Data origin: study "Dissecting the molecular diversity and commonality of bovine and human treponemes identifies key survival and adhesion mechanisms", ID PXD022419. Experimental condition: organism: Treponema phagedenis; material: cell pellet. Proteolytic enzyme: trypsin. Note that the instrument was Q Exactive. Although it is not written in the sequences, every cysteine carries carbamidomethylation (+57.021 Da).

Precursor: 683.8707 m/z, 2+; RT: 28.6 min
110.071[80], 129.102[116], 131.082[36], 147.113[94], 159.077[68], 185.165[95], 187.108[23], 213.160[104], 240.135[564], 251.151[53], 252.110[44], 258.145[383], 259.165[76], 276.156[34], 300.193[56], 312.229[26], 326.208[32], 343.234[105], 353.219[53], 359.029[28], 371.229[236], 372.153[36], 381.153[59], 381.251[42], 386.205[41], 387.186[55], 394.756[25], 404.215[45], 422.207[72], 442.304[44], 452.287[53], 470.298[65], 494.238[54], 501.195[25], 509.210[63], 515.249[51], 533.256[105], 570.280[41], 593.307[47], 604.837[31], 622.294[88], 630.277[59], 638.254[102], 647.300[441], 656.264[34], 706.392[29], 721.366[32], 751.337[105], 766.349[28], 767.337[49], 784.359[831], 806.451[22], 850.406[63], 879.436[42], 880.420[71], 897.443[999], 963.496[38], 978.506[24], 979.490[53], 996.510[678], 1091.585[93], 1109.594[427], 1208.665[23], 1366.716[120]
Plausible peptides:
#1 ASVLVLHNEQEK - 99%
Chemical formula: C59H99N17O20 | Calculated monoisotopic mass: 1365.7252 Da | Error: +1.2 ppm | Matched intensity: 87% | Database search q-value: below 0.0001 | Precursor neutral mass: 1365.727 Da | Order taken from the database: A1-S2
Peak annotations:
- 897.44: y7+
- 784.36: y6+
- 996.51: y8+
- 240.14: b3-H2O+
- 647.30: y5+
- 1109.59: y9+
- 258.15: b3+
- 371.23: b4+
- 129.10: y1-H2O+
- 343.23: a4+
- 533.26: y4+
- 213.16: internal VL
- 185.17: internal VL-CO
- 147.11: y1+
- 1091.59: b10+
- 110.07: immonium H
- 880.42: y7-NH3+
- 159.08: b2+
- 470.30: b5+
- 509.21: internal HNEQ
- 381.15: internal HNE
- 630.28: y5-NH3+
- 300.19: internal SVL
- 387.19: y3-NH3+
- 494.24: internal LHNE
- 353.22: b4-H2O+
- 251.15: internal LH
- 452.29: b5-H2O+
- 979.49: y8-NH3+
- 515.25: y4-H2O+
- 767.34: y6-NH3+
- 404.22: y3+
- 442.30: a5+
- 252.11: internal HN
- 879.44: y7-H2O+
- 386.21: y3-H2O+
- 131.08: a2+
- 372.15: internal NEQ
- 276.16: y2+
- 604.84: y10++
- 766.35: y6-H2O+
- 312.23: internal VLV
- 501.20: internal NEQE
- 978.51: y8-H2O+
- 187.11: internal SV
- 1208.67: y10+